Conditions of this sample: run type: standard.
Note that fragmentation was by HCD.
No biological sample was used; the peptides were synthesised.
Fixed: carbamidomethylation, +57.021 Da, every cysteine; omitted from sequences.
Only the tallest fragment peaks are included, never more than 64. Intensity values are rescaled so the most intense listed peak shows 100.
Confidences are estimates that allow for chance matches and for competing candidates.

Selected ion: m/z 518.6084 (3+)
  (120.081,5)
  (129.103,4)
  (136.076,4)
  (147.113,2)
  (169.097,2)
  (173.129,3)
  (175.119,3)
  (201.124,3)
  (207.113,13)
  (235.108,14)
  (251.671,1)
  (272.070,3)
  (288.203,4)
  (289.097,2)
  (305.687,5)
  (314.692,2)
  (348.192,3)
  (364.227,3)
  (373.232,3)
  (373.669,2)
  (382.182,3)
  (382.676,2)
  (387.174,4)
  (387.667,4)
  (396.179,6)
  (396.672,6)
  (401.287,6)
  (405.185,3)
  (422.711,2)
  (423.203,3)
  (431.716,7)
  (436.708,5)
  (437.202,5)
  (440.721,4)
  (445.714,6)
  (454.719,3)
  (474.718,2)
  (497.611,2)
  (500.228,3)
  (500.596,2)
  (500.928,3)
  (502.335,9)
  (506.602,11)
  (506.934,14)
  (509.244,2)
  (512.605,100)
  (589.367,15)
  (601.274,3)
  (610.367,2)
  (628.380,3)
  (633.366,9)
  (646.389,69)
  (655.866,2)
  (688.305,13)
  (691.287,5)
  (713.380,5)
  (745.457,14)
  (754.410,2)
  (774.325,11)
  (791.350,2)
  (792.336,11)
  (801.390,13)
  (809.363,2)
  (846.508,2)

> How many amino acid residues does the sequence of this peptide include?
Peptide length = 14 residues.

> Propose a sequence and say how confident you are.
1. QCGKSFTVGSTLIR [99%]

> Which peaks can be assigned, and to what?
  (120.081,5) imm. F
  (129.103,4) ?
  (136.076,4) ?
  (147.113,2) ?
  (169.097,2) ?
  (173.129,3) internal-TV-CO
  (175.119,3) y1
  (201.124,3) internal-TV
  (207.113,13) internal-SF-CO
  (235.108,14) internal-SF
  (251.671,1) y4++
  (272.070,3) b2-NH3
  (288.203,4) y2
  (289.097,2) b2
  (305.687,5) ?
  (314.692,2) y6-H2O++
  (348.192,3) internal-FTV
  (364.227,3) y7-H2O++
  (373.232,3) y7++
  (373.669,2) ?
  (382.182,3) ?
  (382.676,2) ?
  (387.174,4) ?
  (387.667,4) ?
  (396.179,6) b7-H2O++
  (396.672,6) b7-NH3++
  (401.287,6) y3
  (405.185,3) b7++
  (422.711,2) ?
  (423.203,3) ?
  (431.716,7) ?
  (436.708,5) ?
  (437.202,5) ?
  (440.721,4) ?
  (445.714,6) b8-H2O++
  (454.719,3) b8++
  (474.718,2) b9-NH3++
  (497.611,2) ?
  (500.228,3) ?
  (500.596,2) ?
  (500.928,3) ?
  (502.335,9) y4
  (506.602,11) ?
  (506.934,14) ?
  (509.244,2) ?
  (512.605,100) p-H2O+++
  (589.367,15) y5
  (601.274,3) ?
  (610.367,2) ?
  (628.380,3) y6-H2O
  (633.366,9) y12++
  (646.389,69) y6
  (655.866,2) ?
  (688.305,13) ?
  (691.287,5) b6-NH3
  (713.380,5) y13++
  (745.457,14) y7
  (754.410,2) ?
  (774.325,11) ?
  (791.350,2) b7-H2O
  (792.336,11) b7-NH3
  (801.390,13) ?
  (809.363,2) b7
  (846.508,2) y8